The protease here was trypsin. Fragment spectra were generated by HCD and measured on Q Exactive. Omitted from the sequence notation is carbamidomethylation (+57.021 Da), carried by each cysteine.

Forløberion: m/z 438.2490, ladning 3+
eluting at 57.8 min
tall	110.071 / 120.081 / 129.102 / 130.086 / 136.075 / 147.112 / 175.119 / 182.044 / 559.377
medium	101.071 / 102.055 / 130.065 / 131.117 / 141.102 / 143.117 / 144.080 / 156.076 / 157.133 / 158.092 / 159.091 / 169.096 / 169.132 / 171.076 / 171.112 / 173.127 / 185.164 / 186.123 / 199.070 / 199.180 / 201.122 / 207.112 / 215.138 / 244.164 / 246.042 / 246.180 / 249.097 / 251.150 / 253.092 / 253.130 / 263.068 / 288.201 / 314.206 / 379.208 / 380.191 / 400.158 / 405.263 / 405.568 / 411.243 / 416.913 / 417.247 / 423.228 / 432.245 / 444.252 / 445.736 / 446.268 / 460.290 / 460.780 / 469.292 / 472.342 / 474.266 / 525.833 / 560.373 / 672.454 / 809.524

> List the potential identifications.
DM(ox)LQHISLLVK, probability 0.99

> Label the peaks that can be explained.
101.07 imm. Q
110.07 imm. H
129.10 y1-H2O
130.09 y1-NH3
147.11 y1
199.07 b2-CH4SO
246.18 y2
263.07 b2
314.21 internal-ISL
379.21 internal-LQH
405.26 y7^2
416.91 prec-CH4SO^3
417.25 prec-CH4SO^3+i
432.25 prec-H2O^3
460.29 y8-H2O^2
460.78 y8-NH3^2
469.29 y8^2
472.34 y4
525.83 y9^2
559.38 y5
672.45 y6
809.52 y7